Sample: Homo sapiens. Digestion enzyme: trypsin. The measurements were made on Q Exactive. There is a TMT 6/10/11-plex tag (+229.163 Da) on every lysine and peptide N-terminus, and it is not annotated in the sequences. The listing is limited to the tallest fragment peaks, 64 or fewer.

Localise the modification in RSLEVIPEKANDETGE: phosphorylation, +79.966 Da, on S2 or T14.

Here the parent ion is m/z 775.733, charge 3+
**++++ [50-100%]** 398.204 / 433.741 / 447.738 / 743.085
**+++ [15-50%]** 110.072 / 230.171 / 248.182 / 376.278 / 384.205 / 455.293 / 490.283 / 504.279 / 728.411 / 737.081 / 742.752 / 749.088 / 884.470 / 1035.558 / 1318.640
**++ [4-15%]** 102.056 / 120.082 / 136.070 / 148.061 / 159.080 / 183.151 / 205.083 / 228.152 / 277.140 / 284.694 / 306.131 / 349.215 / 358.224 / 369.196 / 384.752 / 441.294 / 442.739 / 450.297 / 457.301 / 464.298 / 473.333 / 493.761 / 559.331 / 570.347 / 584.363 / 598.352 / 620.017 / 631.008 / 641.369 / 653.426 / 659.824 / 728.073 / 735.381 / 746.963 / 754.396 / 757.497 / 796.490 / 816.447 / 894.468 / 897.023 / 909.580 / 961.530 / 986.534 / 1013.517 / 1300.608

S2 accounts for b4(2+) at 398.204, b5(2+) at 447.738 and y10 at 1318.640, which T14 cannot do. The modification is on S2: RS[+79.9663]LEVIPEKANDETGE.

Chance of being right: 99%
Peak labels:
102.06,immonium E
148.06,y1
205.08,y2
228.15,b2-H3PO4(2+)
230.17,whole tag
277.14,b2(2+)
284.69,b3-H3PO4(2+)
306.13,y3
349.22,b4-H3PO4(2+)
398.20,b4(2+)
447.74,b5(2+)
455.29,b2-H3PO4
504.28,b6(2+)
584.36,internal PEK
659.82,y10(2+)
746.96,b9-H3PO4(2+)
796.49,b5-H3PO4
884.47,internal PEKAND
894.47,b5
897.02,b12-H3PO4(2+)
909.58,b6-H3PO4
1318.64,y10